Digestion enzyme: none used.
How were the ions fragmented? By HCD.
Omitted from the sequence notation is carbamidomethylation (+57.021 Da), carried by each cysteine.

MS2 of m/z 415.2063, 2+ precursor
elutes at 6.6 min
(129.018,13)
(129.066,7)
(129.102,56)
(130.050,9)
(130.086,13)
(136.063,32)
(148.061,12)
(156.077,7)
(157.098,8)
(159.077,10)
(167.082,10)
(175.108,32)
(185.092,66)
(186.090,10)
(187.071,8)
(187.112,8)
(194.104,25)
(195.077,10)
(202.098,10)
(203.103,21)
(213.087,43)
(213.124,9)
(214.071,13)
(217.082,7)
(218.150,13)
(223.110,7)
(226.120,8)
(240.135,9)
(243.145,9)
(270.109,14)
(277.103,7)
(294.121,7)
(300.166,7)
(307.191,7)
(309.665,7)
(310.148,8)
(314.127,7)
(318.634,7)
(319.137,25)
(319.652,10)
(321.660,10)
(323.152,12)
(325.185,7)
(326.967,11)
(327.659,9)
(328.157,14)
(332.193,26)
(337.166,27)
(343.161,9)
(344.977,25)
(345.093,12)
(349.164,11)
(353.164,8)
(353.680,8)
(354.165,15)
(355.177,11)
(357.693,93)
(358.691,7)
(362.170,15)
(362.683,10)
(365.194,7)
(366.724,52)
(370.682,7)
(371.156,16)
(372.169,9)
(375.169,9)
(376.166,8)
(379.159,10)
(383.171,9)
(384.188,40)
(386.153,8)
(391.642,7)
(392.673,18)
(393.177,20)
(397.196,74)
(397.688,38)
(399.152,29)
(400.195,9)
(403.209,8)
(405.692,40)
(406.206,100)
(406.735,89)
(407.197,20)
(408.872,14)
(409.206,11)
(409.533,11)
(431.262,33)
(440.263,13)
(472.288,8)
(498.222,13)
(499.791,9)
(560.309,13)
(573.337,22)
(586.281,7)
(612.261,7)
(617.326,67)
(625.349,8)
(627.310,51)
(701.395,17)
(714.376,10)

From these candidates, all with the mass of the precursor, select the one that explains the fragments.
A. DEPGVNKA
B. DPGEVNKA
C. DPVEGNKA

Candidate B, DPGEVNKA.

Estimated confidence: confident, 99%
Fragment ions:
- 185.092: a2
- 195.077: b2-H2O
- 213.087: b2
- 218.150: y2
- 270.109: b3
- 332.193: y3
- 343.161: int(EVN)
- 357.693: y7 2+
- 362.170: b7-NH3 2+
- 370.682: b7 2+
- 371.156: a4
- 399.152: b4
- 406.206: p-H2O 2+
- 431.262: y4
- 498.222: b5
- 560.309: y5
- 612.261: b6
- 617.326: y6
- 714.376: y7